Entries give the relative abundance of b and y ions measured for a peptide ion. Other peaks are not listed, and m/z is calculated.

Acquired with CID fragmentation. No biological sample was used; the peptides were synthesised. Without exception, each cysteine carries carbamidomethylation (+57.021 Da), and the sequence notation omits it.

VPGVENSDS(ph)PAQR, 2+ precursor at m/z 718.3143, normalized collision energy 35
(303.1775,20) = y2+
(353.2183,20) = b4+
(374.2146,20) = y3+
(377.1500,20) = y6++
(471.2674,260) = y4+
(477.6875,10) = y8++
(482.2609,30) = b5+
(596.3038,20) = b6+
(620.2537,180) = y11++
(638.2657,60) = y5+
(668.7801,1000) = y12++
(683.3359,60) = b7+
(753.2927,10) = y6+
(798.3629,60) = b8+
(840.3248,30) = y7+
(954.3677,30) = y8+
(965.3612,10) = b9+
(1083.4103,20) = y9+
(1133.4510,20) = b11+
(1239.5001,20) = y11+
(1261.5096,30) = b12+

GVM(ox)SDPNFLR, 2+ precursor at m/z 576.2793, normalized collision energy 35
(175.1190,20) = y1+
(288.2030,50) = y2+
(304.1326,110) = b3+
(391.1646,30) = b4+
(435.2714,20) = y3+
(498.2344,1000) = y8++
(506.1915,350) = b5+
(547.7686,70) = y9++
(549.3143,40) = y4+
(646.3671,650) = y5+
(717.2872,10) = b7+
(761.3940,90) = y6+
(848.4261,290) = y7+
(864.3557,40) = b8+
(977.4397,50) = b9+
(995.4615,60) = y8+

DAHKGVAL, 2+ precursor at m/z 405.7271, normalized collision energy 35
(132.1019,100) = y1+
(187.0713,50) = b2+
(203.1390,180) = y2+
(304.6612,20) = b6++
(312.6950,1000) = y6++
(324.1302,100) = b3+
(340.1797,580) = b7++
(348.2136,460) = y7++
(359.2289,10) = y4+
(452.2252,40) = b4+
(487.3239,180) = y5+
(509.2467,20) = b5+
(608.3151,270) = b6+
(624.3828,190) = y6+
(679.3522,200) = b7+

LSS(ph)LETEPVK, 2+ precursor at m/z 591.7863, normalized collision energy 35
(201.1234,180) = b2+
(246.1812,20) = y2+
(343.2340,580) = y3+
(351.6871,10) = y6++
(368.1217,70) = b3+
(408.2291,10) = y7++
(472.2766,230) = y4+
(491.7283,40) = y8++
(535.2443,160) = y9++
(573.3243,1000) = y5+
(610.2484,120) = b5+
(702.3668,820) = y6+
(711.2961,30) = b6+
(815.4509,220) = y7+
(840.3387,100) = b7+
(937.3914,10) = b8+
(982.4493,380) = y8+
(1036.4598,60) = b9+
(1069.4813,120) = y9+

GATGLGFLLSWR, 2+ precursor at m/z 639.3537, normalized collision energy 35
(230.1135,20) = b3+
(287.1350,30) = b4+
(361.1983,430) = y2+
(400.2191,220) = b5+
(411.2371,30) = y6++
(439.7478,150) = y7++
(448.2303,1000) = y3+
(457.2405,100) = b6+
(496.2898,10) = y8++
(524.8005,70) = y9++
(561.3143,470) = y4+
(575.3244,230) = y10++
(604.3090,120) = b7+
(610.8430,170) = y11++
(674.3984,340) = y5+
(717.3930,250) = b8+
(821.4669,310) = y6+
(830.4771,610) = b9+
(878.4883,1000) = y7+
(917.5091,330) = b10+
(991.5724,110) = y8+
(1048.5939,80) = y9+
(1103.5884,70) = b11+
(1149.6415,40) = y10+

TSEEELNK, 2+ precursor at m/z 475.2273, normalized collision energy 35
(147.1128,40) = y1+
(189.0870,270) = b2+
(261.1557,140) = y2+
(318.1296,50) = b3+
(374.2398,140) = y3+
(381.1874,60) = y6++
(424.7034,100) = y7++
(447.1722,230) = b4+
(503.2824,130) = y4+
(576.2148,70) = b5+
(632.3250,370) = y5+
(689.2988,100) = b6+
(761.3676,1000) = y6+
(803.3417,60) = b7+
(848.3996,130) = y7+

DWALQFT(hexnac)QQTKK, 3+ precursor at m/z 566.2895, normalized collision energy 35
(275.2078,20) = y2+
(302.1135,210) = b2+
(373.1506,60) = b3+
(486.2347,20) = b4+
(542.2877,20) = y7++
(606.3170,100) = y8++
(662.8590,200) = y9++
(698.3776,1000) = y10++

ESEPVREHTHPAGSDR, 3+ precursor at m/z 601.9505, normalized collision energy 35
(175.1190,308) = y1+
(301.6483,615) = y6++
(370.1777,308) = y7++
(420.7016,154) = y8++
(434.1994,231) = y4+
(482.7278,154) = b8++
(489.2310,461) = y9++
(505.2365,231) = y5+
(533.2516,154) = b9++
(542.2457,154) = b5+
(685.8260,154) = b12++
(729.8635,692) = y13++
(739.3482,308) = y7+
(794.3848,231) = y14++
(815.3662,1000) = b15++
(827.3893,231) = b7+
(837.9008,77) = y15++
(964.4483,231) = b8+
(1065.4960,154) = b9+
(1202.5549,154) = b10+

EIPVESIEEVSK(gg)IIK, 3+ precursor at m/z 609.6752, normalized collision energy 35
(243.1339,28) = b2+
(630.3639,111) = y10++
(694.8852,83) = y11++
(744.4194,56) = y12++
(792.9458,1000) = y13++

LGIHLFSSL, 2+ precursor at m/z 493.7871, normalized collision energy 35
(171.1128,20) = b2+
(219.1339,480) = y2+
(306.1660,310) = y3+
(341.2078,10) = b6++
(384.7238,40) = b7++
(421.2558,270) = b4+
(428.2398,250) = b8++
(437.2451,80) = y8++
(453.2344,290) = y4+
(534.3398,420) = b5+
(566.3184,170) = y5+
(681.4083,1000) = b6+
(703.3774,60) = y6+
(768.4403,720) = b7+
(816.4614,70) = y7+
(855.4723,940) = b8+
(873.4828,180) = y8+

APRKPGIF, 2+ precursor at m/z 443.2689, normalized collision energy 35
(166.0863,60) = y1+
(169.0972,20) = b2+
(279.1703,40) = y2+
(281.1734,20) = y5++
(304.1874,20) = b6++
(325.1983,640) = b3+
(359.2239,20) = y6++
(360.7294,1000) = b7++
(407.7503,120) = y7++
(433.2445,170) = y4+
(453.2932,140) = b4+
(561.3395,20) = y5+
(607.3674,60) = b6+
(717.4406,20) = y6+
(720.4515,70) = b7+

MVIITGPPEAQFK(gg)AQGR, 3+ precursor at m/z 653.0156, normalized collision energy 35
(231.1162,100) = b2+
(232.1404,20) = y2+
(344.2002,140) = b3+
(431.2361,20) = y4+
(457.2843,90) = b4+
(510.2727,10) = y8++
(558.3320,140) = b5+
(615.3535,90) = b6+
(671.8467,520) = y11++
(673.3740,30) = y5+
(700.3575,870) = y12++
(750.8813,1000) = y13++
(763.9054,10) = b13++
(807.4233,400) = y14++
(820.4424,10) = y6+
(863.9654,590) = y15++
(913.4996,50) = y16++